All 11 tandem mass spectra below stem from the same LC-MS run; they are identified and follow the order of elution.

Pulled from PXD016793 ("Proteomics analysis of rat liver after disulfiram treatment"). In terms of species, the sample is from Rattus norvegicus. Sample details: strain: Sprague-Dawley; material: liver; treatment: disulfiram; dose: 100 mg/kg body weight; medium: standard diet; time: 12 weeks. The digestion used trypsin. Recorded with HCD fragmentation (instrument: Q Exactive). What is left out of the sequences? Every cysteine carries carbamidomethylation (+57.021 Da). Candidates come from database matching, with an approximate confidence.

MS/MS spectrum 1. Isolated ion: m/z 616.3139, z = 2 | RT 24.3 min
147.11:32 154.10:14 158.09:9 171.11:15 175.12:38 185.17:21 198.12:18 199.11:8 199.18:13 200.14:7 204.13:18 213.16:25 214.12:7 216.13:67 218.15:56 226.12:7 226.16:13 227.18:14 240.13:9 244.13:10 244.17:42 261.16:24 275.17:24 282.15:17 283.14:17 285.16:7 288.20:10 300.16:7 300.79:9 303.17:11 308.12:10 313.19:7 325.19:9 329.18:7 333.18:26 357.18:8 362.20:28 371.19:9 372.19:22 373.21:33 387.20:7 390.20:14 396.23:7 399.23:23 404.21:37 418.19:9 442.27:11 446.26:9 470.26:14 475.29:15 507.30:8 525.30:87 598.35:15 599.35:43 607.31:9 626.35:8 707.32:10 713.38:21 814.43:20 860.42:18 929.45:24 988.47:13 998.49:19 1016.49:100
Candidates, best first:
1) SKSDTSTPPSPK [99%]
Fragment assignments: y10 at 1016.49; y5 at 525.30; b2 at 216.13; y2 at 244.17; y1 at 147.11; y9 at 929.45; a3 at 275.17; y7 at 713.38; y8 at 814.43; y10-H2O at 998.49; b2-H2O at 198.12; PPS internal at 282.15; a4 at 390.20; y2-H2O at 226.16; b10 at 988.47; b3 at 303.17; b7 at 707.32; b4 at 418.19; precursor-H2O++ at 607.31; y5-H2O at 507.30; y6 at 626.35; b2-NH3 at 199.11; b3-H2O at 285.16; y3-H2O at 313.19

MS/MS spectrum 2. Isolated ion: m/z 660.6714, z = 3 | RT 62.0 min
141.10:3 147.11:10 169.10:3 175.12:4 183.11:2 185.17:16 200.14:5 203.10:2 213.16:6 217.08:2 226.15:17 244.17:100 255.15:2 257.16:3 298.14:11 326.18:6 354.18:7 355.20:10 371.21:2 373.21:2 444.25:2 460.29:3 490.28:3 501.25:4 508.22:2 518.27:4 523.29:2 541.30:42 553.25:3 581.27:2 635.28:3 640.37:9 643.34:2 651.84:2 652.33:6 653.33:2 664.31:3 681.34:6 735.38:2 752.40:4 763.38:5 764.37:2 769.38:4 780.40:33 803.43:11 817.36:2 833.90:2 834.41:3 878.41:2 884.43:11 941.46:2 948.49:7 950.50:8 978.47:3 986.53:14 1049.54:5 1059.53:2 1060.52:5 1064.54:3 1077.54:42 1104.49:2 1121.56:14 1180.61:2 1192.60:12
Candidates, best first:
1) VLTEDELGHPEKGDAITR [90%]
Fragment assignments: a2 at 185.17; y9 at 986.53; y16++ at 884.43; b2 at 213.16; y1 at 175.12; y14++ at 769.38; y4 at 460.29; y15++ iso1 at 834.41; y15++ at 833.90; y11 at 1180.61

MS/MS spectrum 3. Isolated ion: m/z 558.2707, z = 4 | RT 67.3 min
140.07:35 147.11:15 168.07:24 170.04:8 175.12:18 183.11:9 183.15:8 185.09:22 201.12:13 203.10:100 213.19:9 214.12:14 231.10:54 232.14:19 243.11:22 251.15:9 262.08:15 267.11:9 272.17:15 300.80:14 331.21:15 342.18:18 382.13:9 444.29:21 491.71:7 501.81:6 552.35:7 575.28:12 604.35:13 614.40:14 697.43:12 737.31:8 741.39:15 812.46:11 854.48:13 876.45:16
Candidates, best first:
1) TEVNQIHEDCKDM[+15.9949]GLLVGR [90%]
Fragment assignments: a2 at 203.10; b2 at 231.10; NQ internal at 243.11; y4 at 444.29; y2 at 232.14; VNQ internal at 342.18; y1 at 175.12; y3 at 331.21; y6 at 614.40; VN internal at 214.12; y7-CH4SO at 697.43; y8-CH4SO at 812.46; HED internal at 382.13; HE internal at 267.11; IH internal at 251.15

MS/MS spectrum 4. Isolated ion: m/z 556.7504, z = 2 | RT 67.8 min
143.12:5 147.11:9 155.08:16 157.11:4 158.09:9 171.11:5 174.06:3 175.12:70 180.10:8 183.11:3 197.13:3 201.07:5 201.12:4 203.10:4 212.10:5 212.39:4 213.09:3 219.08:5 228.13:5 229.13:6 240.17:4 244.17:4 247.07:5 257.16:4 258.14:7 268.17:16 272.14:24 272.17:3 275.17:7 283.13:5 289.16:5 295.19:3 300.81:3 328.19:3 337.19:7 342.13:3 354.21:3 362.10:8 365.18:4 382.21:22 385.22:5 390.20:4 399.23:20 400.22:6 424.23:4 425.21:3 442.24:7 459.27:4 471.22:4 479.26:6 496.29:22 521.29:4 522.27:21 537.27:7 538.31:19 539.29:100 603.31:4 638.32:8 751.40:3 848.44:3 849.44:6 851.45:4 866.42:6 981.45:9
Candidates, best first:
1) MDDLTFDQK [90%]
Fragment assignments: y1 at 147.11; y8 at 981.45; b3 at 362.10; y5 at 638.32; y2 at 275.17; y4 at 537.27; y2-NH3 at 258.14; y7 at 866.42; a2 at 219.08; b2 at 247.07; y2-H2O at 257.16; y3 at 390.20; y6 at 751.40

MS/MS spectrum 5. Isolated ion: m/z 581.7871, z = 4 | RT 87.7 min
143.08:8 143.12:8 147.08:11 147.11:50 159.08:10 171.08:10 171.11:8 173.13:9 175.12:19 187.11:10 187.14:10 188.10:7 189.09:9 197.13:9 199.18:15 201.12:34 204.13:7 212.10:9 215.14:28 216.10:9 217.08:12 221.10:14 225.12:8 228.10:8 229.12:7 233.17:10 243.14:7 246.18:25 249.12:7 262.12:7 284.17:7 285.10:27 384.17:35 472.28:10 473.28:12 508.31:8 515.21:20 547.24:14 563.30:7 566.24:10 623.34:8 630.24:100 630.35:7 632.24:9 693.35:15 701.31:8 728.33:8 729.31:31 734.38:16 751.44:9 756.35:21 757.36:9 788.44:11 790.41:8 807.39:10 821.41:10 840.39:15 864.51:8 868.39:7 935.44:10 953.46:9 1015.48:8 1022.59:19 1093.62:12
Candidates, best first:
1) M[+15.9949]HVMDVQGSTEASAIKDYVVK [99%]
Fragment assignments: b5 at 630.24; y1 at 147.11; b3 at 384.17; b6 at 729.31; b2 at 285.10; y2 at 246.18; b4 at 515.21; y9 at 1022.59; y14++ at 734.38; b2-CH4SO at 221.10; y10 at 1093.62; ST-H2O internal at 171.08; b5-CH4SO at 566.24; AS internal at 159.08; y3++ at 173.13; ST internal at 189.09; y6 at 751.44; y7 at 864.51; a6 at 701.31; y4 at 508.31; y5 at 623.34

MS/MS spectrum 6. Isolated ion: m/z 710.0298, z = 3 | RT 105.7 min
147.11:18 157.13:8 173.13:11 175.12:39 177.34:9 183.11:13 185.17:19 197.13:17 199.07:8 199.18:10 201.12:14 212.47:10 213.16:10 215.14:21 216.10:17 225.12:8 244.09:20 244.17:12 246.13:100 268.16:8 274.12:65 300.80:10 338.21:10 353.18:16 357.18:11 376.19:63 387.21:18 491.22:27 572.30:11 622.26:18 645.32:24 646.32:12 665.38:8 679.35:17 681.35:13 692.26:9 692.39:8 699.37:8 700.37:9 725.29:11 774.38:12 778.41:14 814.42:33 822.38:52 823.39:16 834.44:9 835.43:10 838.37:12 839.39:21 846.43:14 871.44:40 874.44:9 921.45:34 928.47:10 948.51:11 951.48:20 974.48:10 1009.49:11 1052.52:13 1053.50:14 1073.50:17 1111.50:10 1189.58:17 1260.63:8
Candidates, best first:
1) CILPGLVDAHTHPVWAGER [90%]
Fragment assignments: a2 at 246.13; b2 at 274.12; y16++ at 871.44; y1 at 175.12; y7 at 814.42; y8 at 951.48; b3 at 387.21; y10 at 1189.58; y9 at 1052.52; LPG internal at 268.16; y6-H2O at 699.37; y11 at 1260.63
Another precursor seems to contribute: ELQSQISDTSVVLSM[+15.9949]DNSR, 3+, precursor 709.01. Ions: y3 at 376.19; y4 at 491.22; y6 at 725.29; y7 at 838.37

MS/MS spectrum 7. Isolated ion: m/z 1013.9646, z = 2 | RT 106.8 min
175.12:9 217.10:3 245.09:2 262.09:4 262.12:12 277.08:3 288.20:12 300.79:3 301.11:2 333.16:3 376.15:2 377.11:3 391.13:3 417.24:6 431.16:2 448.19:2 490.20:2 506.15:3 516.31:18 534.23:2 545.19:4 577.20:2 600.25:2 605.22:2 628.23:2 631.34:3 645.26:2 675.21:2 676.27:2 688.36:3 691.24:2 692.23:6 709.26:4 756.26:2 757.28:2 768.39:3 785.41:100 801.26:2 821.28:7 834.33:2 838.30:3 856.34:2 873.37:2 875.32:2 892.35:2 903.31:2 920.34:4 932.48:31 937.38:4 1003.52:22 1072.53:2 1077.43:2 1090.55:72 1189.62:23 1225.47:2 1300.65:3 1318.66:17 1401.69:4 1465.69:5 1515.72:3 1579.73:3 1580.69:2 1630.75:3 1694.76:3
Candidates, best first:
1) FNADNM[+15.9949]EVSAFPGDVEIR [99%]
Fragment assignments: y7 at 785.41; y10 at 1090.55; y8 at 932.48; y11 at 1189.62; y9 at 1003.52; y4 at 516.31; y12 at 1318.66; y2 at 288.20; b2 at 262.12; y1 at 175.12; b7-NH3 at 821.28; y3 at 417.24; b6-NH3 at 692.23; y13 at 1465.69; b8-NH3 at 920.34; NM[+15.9949] internal at 262.09; y13-CH4SO at 1401.69; b8 at 937.38; b6 at 709.26; b5-NH3 at 545.19; y6 at 688.36; b3 at 333.16; DNM[+15.9949]E internal at 506.15; NM[+15.9949]E internal at 391.13; y14 at 1579.73; y5 at 631.34; y7-NH3 at 768.39; y15 at 1694.76; M[+15.9949]E internal at 277.08; y12-H2O at 1300.65; DNM[+15.9949] internal at 377.11; b7 at 838.30; M[+15.9949]EV internal at 376.15; b11-NH3 at 1225.47; NAD internal at 301.11; y10-H2O at 1072.53; b8-CH4SO at 873.37; b6-H2O at 691.24; b2-NH3 at 245.09; b4-NH3 at 431.16; b4 at 448.19; b6-CH4SO at 645.26; b10-H2O at 1077.43

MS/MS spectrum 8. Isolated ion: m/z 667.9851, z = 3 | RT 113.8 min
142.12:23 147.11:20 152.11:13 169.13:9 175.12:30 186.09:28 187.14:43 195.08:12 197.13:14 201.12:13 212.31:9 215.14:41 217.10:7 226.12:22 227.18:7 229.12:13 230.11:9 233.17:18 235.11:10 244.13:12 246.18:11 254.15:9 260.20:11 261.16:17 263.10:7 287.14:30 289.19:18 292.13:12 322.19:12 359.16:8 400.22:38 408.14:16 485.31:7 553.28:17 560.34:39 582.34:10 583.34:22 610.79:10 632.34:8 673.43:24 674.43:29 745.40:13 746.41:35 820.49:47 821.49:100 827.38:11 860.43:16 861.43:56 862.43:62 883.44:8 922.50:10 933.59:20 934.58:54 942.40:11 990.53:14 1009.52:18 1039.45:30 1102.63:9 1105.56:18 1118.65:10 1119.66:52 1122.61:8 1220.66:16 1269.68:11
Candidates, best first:
1) YQLNLPAYPDTECVYR [90%]
Fragment assignments: y1 at 175.12; y8 at 1039.45; b2 at 292.13; y6 at 827.38; y7 at 942.40; b5 at 632.34
Another precursor seems to contribute: LTGQIFLGGSIVK, 2+, precursor 666.90. Ions: y1 at 147.11; b2 at 215.14; y2 at 246.18; b4 at 400.22; y7 at 673.43; y8 at 820.49; y9 at 933.59

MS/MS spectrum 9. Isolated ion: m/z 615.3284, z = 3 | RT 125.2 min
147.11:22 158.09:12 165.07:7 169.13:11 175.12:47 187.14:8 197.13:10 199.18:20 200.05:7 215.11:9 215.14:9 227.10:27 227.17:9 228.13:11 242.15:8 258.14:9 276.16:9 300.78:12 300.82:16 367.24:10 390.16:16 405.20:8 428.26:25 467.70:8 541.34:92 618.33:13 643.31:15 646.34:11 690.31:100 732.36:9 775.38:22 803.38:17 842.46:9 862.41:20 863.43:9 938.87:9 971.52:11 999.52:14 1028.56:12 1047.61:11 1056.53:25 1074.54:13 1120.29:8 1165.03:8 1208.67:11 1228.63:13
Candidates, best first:
1) LLPEYPGVLSEIQEEK [99%]
Fragment assignments: y6 at 775.38; y1 at 147.11; y7 at 862.41; a2 at 199.18; y5 at 646.34; b2 at 227.17; y2 at 276.16; y2-H2O at 258.14; y3 at 405.20

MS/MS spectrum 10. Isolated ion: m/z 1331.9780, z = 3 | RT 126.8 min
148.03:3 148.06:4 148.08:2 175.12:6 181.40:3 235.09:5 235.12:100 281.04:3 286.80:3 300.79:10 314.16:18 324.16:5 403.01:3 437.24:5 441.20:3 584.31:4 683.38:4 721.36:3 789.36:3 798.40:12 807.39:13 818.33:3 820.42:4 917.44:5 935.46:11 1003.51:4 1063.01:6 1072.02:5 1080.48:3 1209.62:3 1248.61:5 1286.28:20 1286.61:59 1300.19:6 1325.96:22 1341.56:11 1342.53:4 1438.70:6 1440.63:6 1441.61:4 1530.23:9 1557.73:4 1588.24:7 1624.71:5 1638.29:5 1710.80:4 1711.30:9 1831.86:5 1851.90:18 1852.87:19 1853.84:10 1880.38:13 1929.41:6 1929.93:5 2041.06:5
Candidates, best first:
1) HPPELFVDALEQQAQARPDQVALVCTGSEGCSITNR [90%]
Fragment assignments: b2 at 235.12; y35+++ iso1 at 1286.61; precursor-H2O+++ at 1325.96; y35+++ at 1286.28; b3-H2O at 314.16; y17 at 1851.90; y34++ at 1880.38; y7 at 807.39; y12 at 1341.56; b8 at 935.46; y28++ at 1530.23; y31++ iso1 at 1711.30; b19-H2O++ at 1063.01; y13 at 1440.63; y1 at 175.12; PPE internal at 324.16; b11 at 1248.61; b8-H2O at 917.44; PPEL internal at 437.24; y15 at 1624.71; b19++ at 1072.02; y33++ at 1831.86; PPELF internal at 584.31; b14-H2O at 1557.73; y31++ at 1710.80; b7 at 820.42; y10 at 1080.48; y7-H2O at 789.36; b6 at 721.36

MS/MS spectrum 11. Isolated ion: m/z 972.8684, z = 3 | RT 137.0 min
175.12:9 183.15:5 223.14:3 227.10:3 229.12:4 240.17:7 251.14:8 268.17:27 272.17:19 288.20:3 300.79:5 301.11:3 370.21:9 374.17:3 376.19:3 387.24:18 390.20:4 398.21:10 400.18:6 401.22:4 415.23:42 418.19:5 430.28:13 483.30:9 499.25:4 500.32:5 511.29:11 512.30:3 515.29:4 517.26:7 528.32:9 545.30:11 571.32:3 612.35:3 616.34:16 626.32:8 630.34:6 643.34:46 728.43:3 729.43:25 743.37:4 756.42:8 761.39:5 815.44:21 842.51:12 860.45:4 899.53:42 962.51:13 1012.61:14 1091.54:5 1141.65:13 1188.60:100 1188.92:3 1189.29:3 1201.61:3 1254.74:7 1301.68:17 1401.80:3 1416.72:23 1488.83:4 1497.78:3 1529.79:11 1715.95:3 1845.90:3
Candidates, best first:
1) SGSSVVLMVNNLGGLSFLELGIIADAAIR [99%]
Fragment assignments: y9 at 899.53; y7 at 729.43; y6 at 616.34; y10 at 1012.61; y4 at 430.28; y11 at 1141.65; y8 at 842.51; y5 at 545.30; y1 at 175.12; b6 at 517.26; y12 at 1254.74; b5-H2O at 400.18; b7 at 630.34; b8 at 761.39; b5 at 418.19; b6-H2O at 499.25; b9 at 860.45; y14 at 1488.83; b8-H2O at 743.37; a5 at 390.20; y2 at 288.20; b7-H2O at 612.35; y17 at 1715.95; b12 at 1201.61; y13 at 1401.80; b16-H2O at 1497.78; b4-H2O at 301.11